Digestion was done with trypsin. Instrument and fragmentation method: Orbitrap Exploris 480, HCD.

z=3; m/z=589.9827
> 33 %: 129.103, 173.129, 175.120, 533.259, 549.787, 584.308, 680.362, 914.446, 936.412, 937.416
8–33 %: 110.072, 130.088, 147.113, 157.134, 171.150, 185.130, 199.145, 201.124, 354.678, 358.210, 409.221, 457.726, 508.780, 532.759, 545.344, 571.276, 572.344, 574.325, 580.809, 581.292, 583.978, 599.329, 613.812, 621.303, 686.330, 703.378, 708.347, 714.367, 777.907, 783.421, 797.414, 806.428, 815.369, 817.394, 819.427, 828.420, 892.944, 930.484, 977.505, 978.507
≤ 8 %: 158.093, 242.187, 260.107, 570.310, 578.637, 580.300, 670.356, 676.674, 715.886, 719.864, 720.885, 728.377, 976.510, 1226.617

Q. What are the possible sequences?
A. GRVEEHILGRPDAYR
Confidence: 99%

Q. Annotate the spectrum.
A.
- 175.120: y1
- 409.221: y3
- 621.303: y5
- 599.329: y10++
- 728.377: y12++
- 777.907: y13++
- 708.347: b6
- 354.678: b6++
- 574.325: b10++
- 680.362: b12++
- 715.886: b13++
- 797.414: b14++
- 158.093: y1-NH3
- 817.394: y7-NH3
- 930.484: y8-NH3
- 719.864: y12-NH3++
- 583.978: precursor-H2O+++
- 584.308: precursor-NH3+++
- 110.072: H immonium

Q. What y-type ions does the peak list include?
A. y1, y3, y5, y10, y12 and y13.

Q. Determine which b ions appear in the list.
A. b6, b10, b12, b13 and b14.